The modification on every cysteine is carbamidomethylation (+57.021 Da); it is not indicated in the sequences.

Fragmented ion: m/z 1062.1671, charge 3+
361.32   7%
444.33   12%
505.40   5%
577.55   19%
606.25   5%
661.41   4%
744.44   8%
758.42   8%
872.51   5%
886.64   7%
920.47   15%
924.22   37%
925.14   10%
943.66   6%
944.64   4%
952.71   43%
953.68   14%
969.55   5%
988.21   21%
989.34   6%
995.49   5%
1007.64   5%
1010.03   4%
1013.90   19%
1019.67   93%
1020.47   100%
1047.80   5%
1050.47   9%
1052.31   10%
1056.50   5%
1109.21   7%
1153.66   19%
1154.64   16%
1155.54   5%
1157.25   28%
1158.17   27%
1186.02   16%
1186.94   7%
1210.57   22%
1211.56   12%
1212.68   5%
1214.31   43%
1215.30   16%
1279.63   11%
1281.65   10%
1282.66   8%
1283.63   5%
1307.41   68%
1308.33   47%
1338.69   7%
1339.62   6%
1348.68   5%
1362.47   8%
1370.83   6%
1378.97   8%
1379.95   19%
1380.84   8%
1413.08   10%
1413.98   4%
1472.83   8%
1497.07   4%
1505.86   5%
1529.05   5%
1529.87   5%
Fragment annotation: 361.32: y3, 577.55: y11 2+, 886.64: y8, 924.22: y20 2+, 952.71: y21 2+ or b23 2+, 969.55: b11, 988.21: y22 2+ or b24 2+, 1007.64: b25-H2O 2+, 1019.67: y34 3+, 1052.31: y24 2+, 1153.66: y11, 1154.64: y11 iso1, 1210.57: y12 or b14, 1281.65: y13 or b15, 1338.69: b16, 1339.62: b16 iso1, 1348.68: b32 2+, 1413.08: b33 2+, 1529.05: y34 2+
Top hit: GAP[Oxidation]GEKGEGGP[Oxidation]P[Oxidation]GAAGPP[Oxidation]GGSGPAGPP[Oxidation]GP[Oxidation]QGVKGER 0.25
Neutral mass: 3183.479 Da

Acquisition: Sample source (organism): Rattus norvegicus. Sample details: strain: Sprague-Dawley; extract: decellularized extracellular matrix; sex: female. Peptides were generated by digestion with trypsin. The spectra come from LTQ Orbitrap Velos, and fragmentation was by CID. Low-resolution MS/MS; allow 0.5 m/z on fragment masses.